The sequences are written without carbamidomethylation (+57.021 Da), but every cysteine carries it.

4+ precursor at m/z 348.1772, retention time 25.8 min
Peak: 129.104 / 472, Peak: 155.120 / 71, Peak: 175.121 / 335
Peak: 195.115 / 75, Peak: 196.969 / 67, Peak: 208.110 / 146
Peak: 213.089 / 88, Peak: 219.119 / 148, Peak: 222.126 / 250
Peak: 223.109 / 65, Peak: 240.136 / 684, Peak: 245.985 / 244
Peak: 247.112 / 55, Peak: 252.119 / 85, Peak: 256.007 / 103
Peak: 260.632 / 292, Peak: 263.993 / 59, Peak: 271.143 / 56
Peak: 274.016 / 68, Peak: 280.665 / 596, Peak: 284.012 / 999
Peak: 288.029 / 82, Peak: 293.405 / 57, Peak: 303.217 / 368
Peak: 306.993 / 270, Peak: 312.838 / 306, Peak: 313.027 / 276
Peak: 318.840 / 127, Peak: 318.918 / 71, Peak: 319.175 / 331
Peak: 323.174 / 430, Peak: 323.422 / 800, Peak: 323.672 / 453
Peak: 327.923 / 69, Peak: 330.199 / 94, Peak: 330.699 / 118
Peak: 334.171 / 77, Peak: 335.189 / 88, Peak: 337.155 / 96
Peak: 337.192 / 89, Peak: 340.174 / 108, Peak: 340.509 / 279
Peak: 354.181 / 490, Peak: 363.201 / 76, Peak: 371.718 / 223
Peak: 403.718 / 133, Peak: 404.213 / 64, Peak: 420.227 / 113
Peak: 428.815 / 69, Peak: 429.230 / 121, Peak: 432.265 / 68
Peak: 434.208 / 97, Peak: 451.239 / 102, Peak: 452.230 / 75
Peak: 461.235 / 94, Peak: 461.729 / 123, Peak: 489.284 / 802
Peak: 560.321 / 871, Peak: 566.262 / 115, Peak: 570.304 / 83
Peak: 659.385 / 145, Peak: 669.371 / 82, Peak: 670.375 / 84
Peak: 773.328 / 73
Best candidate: EKNPDM(+15.99)VAGEKR, probability 99%
Share of listed intensity explained: 40%
Bonds covered: 9 of 11
Residues whose order the peaks leave open: E1-N3
Fragment matches:
175.121  y1
303.217  y2
432.265  y3
489.284  y4
560.321  y5
280.665  y5++
659.385  y6
330.199  y6++
403.718  y7++
461.235  y8++
340.174  y9+++
371.718  y7-CH4SO++
429.230  y8-CH4SO++
452.230  y8-H2O++
240.136  b2-H2O
354.181  b3-H2O
451.239  b4-H2O
566.262  b5-H2O

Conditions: Sample from Homo sapiens. Protease used: trypsin. Spectra were acquired by HCD fragmentation.